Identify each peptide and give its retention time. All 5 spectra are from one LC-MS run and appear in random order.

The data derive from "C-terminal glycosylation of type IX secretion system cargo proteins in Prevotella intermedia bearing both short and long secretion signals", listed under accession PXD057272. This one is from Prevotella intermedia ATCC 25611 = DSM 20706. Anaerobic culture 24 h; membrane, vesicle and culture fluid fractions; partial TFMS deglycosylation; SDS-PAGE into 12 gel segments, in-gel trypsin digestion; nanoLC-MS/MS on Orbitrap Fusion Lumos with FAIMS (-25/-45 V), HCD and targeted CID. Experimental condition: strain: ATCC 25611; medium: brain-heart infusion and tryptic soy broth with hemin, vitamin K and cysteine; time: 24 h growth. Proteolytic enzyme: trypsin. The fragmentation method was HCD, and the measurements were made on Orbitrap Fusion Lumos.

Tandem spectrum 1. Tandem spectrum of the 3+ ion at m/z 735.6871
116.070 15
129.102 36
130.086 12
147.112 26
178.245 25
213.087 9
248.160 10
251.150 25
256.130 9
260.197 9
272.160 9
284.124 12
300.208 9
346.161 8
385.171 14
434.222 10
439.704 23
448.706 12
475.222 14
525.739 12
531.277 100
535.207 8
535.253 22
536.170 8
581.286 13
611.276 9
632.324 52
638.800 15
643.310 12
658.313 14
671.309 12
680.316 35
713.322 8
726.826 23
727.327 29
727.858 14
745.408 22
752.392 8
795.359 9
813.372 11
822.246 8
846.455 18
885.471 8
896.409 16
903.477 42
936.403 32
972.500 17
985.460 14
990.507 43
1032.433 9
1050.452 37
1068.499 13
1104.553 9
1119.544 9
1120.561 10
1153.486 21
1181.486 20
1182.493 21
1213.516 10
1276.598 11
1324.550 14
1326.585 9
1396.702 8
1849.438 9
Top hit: LHTSN(+0.98)GTTTATESGTITPGETK
Confidence in the match: strong, 90%
Peaks accounted for:
| m/z | ion |
|---|---|
| 116.070 | y2-NH3++ |
| 129.102 | y1-H2O |
| 130.086 | y1-NH3 |
| 147.112 | y1 |
| 248.160 | y2 |
| 251.150 | b2 |
| 256.130 | internal TPG |
| 272.160 | internal GTI |
| 284.124 | internal PGE |
| 385.171 | internal TPGE |
| 434.222 | y4 |
| 448.706 | b9-H2O++ |
| 531.277 | y5 |
| 611.276 | b6 |
| 632.324 | y6 |
| 745.408 | y7 |
| 795.359 | b8-H2O |
| 813.372 | b8 |
| 846.455 | y8 |
| 885.471 | y9-H2O |
| 896.409 | b9-H2O |
| 903.477 | y9 |
| 972.500 | y10-H2O |
| 985.460 | b10 |
| 990.507 | y10 |
| 1068.499 | b11-H2O |
| 1119.544 | y11 |
Recorded at 26.3 min

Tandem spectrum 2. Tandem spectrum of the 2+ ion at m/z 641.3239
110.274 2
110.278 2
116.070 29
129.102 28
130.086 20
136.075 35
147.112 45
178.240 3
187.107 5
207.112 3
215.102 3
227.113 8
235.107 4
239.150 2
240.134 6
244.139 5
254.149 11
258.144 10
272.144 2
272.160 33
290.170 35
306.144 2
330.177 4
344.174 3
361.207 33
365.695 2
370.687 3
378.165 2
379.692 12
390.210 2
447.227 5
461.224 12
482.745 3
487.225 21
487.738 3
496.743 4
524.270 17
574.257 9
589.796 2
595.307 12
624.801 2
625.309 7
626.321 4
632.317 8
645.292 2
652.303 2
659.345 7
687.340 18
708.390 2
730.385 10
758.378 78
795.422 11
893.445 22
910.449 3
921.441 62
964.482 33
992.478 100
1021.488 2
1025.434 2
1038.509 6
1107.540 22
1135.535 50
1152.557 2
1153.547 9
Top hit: SRQDSIAYAE(+14.02)K
Confidence in the match: strong, 90%
Peaks accounted for:
| m/z | ion |
|---|---|
| 129.102 | y1-H2O |
| 130.086 | y1-NH3 |
| 136.075 | immonium Y |
| 147.112 | y1 |
| 187.107 | internal AE(+14.02)-CO |
| 207.112 | internal AY-CO |
| 215.102 | internal AE(+14.02) |
| 227.113 | b2-NH3 |
| 235.107 | internal AY |
| 244.139 | b2 |
| 272.160 | y2-H2O |
| 290.170 | y2 |
| 306.144 | internal AYA |
| 344.174 | b6++ |
| 361.207 | y3 |
| 370.687 | b7-H2O++ |
| 378.165 | internal YAE(+14.02) |
| 379.692 | b7++ |
| 461.224 | b8++ |
| 487.225 | b4 |
| 487.738 | b9-H2O++ |
| 496.743 | b9++ |
| 524.270 | y4 |
| 574.257 | b5 |
| 595.307 | y5 |
| 632.317 | prec-H2O++ |
| 659.345 | a6 |
| 687.340 | b6 |
| 708.390 | y6 |
| 730.385 | a7 |
| 758.378 | b7 |
| 795.422 | y7 |
| 893.445 | a8 |
| 910.449 | y8 |
| 921.441 | b8 |
| 964.482 | a9 |
| 992.478 | b9 |
| 1021.488 | y9-NH3 |
| 1038.509 | y9 |
| 1107.540 | a10 |
| 1135.535 | b10 |
Recorded at 24.0 min

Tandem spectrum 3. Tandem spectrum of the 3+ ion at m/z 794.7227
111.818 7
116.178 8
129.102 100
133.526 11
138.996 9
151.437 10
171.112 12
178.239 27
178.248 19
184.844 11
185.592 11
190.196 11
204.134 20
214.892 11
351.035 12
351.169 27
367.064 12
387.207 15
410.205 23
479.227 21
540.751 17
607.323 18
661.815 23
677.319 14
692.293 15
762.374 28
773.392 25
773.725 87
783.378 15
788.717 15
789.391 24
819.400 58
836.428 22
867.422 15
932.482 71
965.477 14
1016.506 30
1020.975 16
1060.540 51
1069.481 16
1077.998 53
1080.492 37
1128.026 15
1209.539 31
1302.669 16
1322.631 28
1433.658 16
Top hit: KVNYEQGIQLEN(+0.98)ETQKQM(+15.99)GK
Confidence in the match: very strong, 98%
Peaks accounted for:
| m/z | ion |
|---|---|
| 129.102 | y1-H2O |
| 171.112 | internal GI |
| 204.134 | y2 |
| 351.169 | y3 |
| 410.205 | b7++ |
| 479.227 | y4 |
| 540.751 | y9++ |
| 607.323 | y5 |
| 661.815 | y11++ |
| 762.374 | b6 |
| 773.392 | prec-CH4SO+++ |
| 788.717 | prec-H2O+++ |
| 819.400 | b7 |
| 836.428 | y7 |
| 932.482 | b8 |
| 965.477 | y8 |
| 1016.506 | b17++ |
| 1020.975 | y17++ |
| 1060.540 | b9 |
| 1069.481 | y18-NH3++ |
| 1077.998 | y18++ |
| 1080.492 | y9 |
| 1209.539 | y10 |
| 1302.669 | b11 |
| 1322.631 | y11 |
| 1433.658 | y12-NH3 |
Recorded at 27.6 min

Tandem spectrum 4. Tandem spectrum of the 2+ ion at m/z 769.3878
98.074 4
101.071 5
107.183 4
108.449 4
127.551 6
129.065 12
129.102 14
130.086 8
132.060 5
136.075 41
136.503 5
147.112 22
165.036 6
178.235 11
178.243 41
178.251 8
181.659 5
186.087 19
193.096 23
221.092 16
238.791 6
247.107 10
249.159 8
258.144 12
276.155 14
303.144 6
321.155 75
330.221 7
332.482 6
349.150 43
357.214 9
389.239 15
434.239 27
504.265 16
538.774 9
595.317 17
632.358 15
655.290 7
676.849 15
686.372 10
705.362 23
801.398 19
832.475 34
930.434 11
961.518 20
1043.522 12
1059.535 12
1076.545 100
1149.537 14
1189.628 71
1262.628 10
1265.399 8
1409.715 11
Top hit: GAGYIDESLKDLEK
Confidence in the match: very strong, 99%
Peaks accounted for:
| m/z | ion |
|---|---|
| 101.071 | a2 |
| 129.065 | b2 |
| 129.102 | y1-H2O |
| 130.086 | y1-NH3 |
| 136.075 | immonium Y |
| 147.112 | y1 |
| 186.087 | b3 |
| 193.096 | internal GY-CO |
| 221.092 | internal GY |
| 258.144 | y2-H2O |
| 276.155 | y2 |
| 321.155 | a4 |
| 349.150 | b4 |
| 357.214 | internal LKD |
| 389.239 | y3 |
| 504.265 | y4 |
| 538.774 | y9++ |
| 595.317 | y10++ |
| 632.358 | y5 |
| 676.849 | y11++ |
| 705.362 | y12++ |
| 832.475 | y7 |
| 961.518 | y8 |
| 1076.545 | y9 |
| 1149.537 | b11 |
| 1189.628 | y10 |
| 1262.628 | b12 |
| 1409.715 | y12 |
Recorded at 37.9 min

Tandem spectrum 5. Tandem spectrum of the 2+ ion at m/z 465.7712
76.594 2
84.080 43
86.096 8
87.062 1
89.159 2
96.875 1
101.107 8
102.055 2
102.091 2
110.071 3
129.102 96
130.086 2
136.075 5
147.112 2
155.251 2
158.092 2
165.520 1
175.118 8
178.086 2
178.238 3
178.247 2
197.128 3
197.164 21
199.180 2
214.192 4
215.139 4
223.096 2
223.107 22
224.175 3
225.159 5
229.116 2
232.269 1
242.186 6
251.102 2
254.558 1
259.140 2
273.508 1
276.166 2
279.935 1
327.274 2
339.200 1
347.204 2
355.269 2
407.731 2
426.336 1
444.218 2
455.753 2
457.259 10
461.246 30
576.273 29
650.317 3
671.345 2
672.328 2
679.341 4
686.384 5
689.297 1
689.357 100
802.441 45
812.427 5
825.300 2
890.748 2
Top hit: KIIDNATR
Confidence in the match: very strong, 99%
Peaks accounted for:
| m/z | ion |
|---|---|
| 84.080 | immonium K-NH3 |
| 86.096 | immonium L/I |
| 101.107 | a1 |
| 158.092 | y1-NH3 |
| 175.118 | y1 |
| 214.192 | a2 |
| 224.175 | b2-H2O |
| 225.159 | b2-NH3 |
| 229.116 | internal ID |
| 242.186 | b2 |
| 259.140 | y2-NH3 |
| 276.166 | y2 |
| 327.274 | a3 |
| 347.204 | y3 |
| 355.269 | b3 |
| 444.218 | y4-NH3 |
| 457.259 | prec-NH3++ |
| 461.246 | y4 |
| 576.273 | y5 |
| 671.345 | y6-H2O |
| 672.328 | y6-NH3 |
| 689.357 | y6 |
| 802.441 | y7 |
Recorded at 19.8 min